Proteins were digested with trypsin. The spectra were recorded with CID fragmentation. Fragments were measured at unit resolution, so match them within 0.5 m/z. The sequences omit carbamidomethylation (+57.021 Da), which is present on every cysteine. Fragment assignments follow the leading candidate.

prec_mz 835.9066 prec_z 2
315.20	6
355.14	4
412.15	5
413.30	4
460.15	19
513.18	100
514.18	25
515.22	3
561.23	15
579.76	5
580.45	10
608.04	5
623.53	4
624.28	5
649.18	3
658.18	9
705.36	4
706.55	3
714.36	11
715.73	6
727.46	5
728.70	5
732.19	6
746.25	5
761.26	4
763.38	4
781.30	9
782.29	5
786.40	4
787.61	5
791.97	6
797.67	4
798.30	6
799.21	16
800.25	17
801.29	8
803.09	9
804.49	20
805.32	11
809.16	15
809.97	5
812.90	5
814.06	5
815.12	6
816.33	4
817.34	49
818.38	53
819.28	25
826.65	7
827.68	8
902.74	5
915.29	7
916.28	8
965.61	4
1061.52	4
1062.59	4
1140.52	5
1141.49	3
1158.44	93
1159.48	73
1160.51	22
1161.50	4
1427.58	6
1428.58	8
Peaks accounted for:
1061.52 → y9+
1158.44 → y10+ +P
579.76 → y10++
513.18 → b5+
804.49 → b8+ +PPP
1427.58 → b13+
714.36 → b13++
1140.52 → y10-H2O+
786.40 → b8-H2O+
915.29 → b9-H2O+
916.28 → b9-NH3+
827.68 → prec-NH3++
514.18 → b5+ M+1
805.32 → b8+ M+1
1062.59 → y9+ M+1
1159.48 → y10+ M+1
Best hit: TPQADPPPEDEHIPK 0.90
Modifications: none
Molecular formula: C73H111N19O26
Monoisotopic mass: 1669.7948 Da
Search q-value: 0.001
Order not shown by the fragments: T1-D5, E9-I13, P14-K15